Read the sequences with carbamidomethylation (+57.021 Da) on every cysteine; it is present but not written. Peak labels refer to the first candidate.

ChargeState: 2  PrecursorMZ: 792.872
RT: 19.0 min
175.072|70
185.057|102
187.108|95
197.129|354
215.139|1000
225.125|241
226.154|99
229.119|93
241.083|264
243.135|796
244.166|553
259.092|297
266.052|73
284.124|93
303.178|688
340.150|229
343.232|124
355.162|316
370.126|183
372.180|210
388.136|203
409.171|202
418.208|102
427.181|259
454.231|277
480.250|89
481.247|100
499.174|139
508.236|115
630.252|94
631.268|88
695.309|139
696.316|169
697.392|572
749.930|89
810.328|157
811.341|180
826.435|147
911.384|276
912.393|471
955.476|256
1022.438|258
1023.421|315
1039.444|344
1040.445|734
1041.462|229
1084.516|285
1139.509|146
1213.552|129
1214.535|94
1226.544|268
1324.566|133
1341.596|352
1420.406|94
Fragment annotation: {"y2 +PK": 244.166, "y3 +V": 343.232, "y6 +PEQ": 697.392, "y7 +E": 826.435, "y8 +E": 955.476, "y9 +E": 1084.516, "y10 +E": 1213.552, "b2 +IE": 243.135, "b3 +E": 372.180, "b5 +EE": 630.252, "y2-18": 226.154, "b2-18": 225.125, "b11-17": 1324.566, "a2": 215.139, "int(PEQ)": 355.162, "int(EEE-18)": 370.126, "int(EEE)": 388.136, "int(PEQV)": 454.231}
Sequence: IEEEEEEPEQVPK
Reliability: almost certain
Competing matches: none
Molecular formula: C67H105N15O29
Calculated mass: 1583.7203 Da
Bonds covered: 8 of 12
Order not fixed by the main ion series: I1-E2, P8-Q10, P12-K13
Another precursor seems to contribute: ELDSVQTDNYDQR, 2+, precursor 791.86. Ions: y2 303.178, y3 418.208, y5 695.309, y7 911.384, y8 1039.444

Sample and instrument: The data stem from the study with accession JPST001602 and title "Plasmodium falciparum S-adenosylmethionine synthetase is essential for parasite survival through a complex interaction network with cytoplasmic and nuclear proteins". Sample details: organism: Plasmodium falciparum; strain: NF54; extract: streptavidin pull-down of biotinylated proteins; method: nanoLC-MS/MS Orbitrap Exploris 480 DDA positive mode. The enzyme used for digestion was trypsin. The peptide ions were fragmented by HCD.